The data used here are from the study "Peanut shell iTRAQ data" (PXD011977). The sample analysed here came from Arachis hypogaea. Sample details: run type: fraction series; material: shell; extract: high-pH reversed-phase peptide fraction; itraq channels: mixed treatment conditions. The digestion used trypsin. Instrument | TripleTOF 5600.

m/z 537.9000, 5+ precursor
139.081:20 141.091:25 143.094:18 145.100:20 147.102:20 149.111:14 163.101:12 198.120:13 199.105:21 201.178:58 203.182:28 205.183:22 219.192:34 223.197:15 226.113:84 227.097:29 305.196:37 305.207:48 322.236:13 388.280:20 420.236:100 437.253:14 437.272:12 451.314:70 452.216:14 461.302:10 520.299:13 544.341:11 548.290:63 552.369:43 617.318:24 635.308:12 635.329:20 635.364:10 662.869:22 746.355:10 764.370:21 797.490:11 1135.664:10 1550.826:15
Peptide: (itraq8)-DQSEQK(itraq8)PEPQLSSATK(itraq8) [secure, 99%]
Modified residues: an iTRAQ 8-plex tag on the N-terminus, an iTRAQ 8-plex tag on K6 and an iTRAQ 8-plex tag on K16 | Matched intensity: 40% | Backbone bonds with an ion: 8 of 15 | Residues whose order the peaks leave open: Q5-K6, P7-E8, P9-A14
Annotated peaks: b1 420.236, y1 451.314, int(PEPQ) 452.216, a2 520.299, b2 548.290, y2 552.369, b3-H2O 617.318, b3 635.329, b6++ 662.869, b4-H2O 746.355, b4 764.370, y8 1135.664, b8 1550.826